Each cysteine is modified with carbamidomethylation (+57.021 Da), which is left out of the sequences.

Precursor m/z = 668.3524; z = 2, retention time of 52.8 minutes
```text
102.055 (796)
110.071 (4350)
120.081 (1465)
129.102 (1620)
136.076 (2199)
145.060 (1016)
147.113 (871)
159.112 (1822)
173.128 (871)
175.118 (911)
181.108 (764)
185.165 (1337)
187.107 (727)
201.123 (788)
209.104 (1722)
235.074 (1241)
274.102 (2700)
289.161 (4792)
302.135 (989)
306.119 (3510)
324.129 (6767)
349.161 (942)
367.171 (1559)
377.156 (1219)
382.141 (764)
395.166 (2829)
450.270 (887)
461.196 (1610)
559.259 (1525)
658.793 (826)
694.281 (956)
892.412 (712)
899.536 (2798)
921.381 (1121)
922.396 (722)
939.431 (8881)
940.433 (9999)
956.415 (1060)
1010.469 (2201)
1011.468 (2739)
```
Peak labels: {"102.06": "Imm-E", "129.10": "y1-H2O", "136.08": "Imm-Y", "145.06": "b2", "147.11": "y1", "274.10": "b3", "450.27": "y7^2+", "899.54": "y7"}
Best candidate: SGEYPWEIVKK
Assignment confidence: 90%
Also possible: nothing close
Elemental formula: C63H94N14O18
Precursor error: +2.4 ppm
Matched intensity: 15%
Backbone bonds with an ion: 4 of 10
Protein: Medium-chain specific acyl-CoA dehydrogenase, mitochondrial (100114108, A0A7M7QWU1)
Protein positions: 60-70
Protein's organism: Nasonia vitripennis

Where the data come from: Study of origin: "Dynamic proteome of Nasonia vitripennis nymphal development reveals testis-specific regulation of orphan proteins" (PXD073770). Taxon: Nasonia vitripennis. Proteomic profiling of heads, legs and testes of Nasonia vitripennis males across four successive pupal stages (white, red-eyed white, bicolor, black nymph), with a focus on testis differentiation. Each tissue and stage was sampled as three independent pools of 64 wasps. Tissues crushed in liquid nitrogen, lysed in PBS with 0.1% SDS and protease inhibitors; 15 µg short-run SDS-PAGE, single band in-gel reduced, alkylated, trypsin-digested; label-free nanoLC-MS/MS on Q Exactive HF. The digesting enzyme was trypsin. Measured on Q Exactive HF.